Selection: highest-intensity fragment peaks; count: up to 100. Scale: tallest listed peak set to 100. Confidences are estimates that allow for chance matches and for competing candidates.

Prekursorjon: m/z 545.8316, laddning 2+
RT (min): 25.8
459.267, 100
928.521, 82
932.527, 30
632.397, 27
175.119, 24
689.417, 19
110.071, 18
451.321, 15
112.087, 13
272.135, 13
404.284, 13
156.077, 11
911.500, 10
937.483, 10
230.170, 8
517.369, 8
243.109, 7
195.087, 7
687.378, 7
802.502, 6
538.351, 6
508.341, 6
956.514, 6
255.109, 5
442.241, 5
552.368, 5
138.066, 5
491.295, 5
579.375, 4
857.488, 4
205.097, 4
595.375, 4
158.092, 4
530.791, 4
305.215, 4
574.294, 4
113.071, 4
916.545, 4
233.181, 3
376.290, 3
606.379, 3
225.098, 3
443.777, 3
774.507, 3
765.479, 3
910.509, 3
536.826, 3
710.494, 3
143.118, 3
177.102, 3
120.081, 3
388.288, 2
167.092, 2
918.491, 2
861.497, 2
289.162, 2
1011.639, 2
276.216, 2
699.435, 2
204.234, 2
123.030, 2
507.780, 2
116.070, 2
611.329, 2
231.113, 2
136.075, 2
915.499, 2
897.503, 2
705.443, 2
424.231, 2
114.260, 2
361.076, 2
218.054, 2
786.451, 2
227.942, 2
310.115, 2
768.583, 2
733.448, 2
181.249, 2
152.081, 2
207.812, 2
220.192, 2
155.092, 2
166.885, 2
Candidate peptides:
1) [+304.2071]-VLDGLNR [0.98]
Modifications: a TMTpro tag on the N-terminus; Bonds covered: 6 of 6; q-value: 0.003; Protein's organism: Mus musculus; Observed mass: 1089.649 Da; Order taken from the database: none
Peak labels:
459.267 → y4
632.397 → b3
175.119 → y1
689.417 → b4
112.087 → immonium R-NH3
272.135 → y2-NH3
404.284 → b1
517.369 → b2
687.378 → y6
802.502 → b5
442.241 → y4-NH3
158.092 → y1-NH3
305.215 → cleaved tag
574.294 → y5
916.545 → b6
376.290 → a1
774.507 → a5
536.826 → p-H2O++
289.162 → y2

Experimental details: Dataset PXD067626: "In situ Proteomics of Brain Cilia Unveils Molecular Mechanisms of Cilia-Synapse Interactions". Sample from Mus musculus. The sample: extract: streptavidin-enriched biotinylated proteins; fraction: fraction 6. The proteins were cleaved with trypsin. The method of fragmentation was HCD.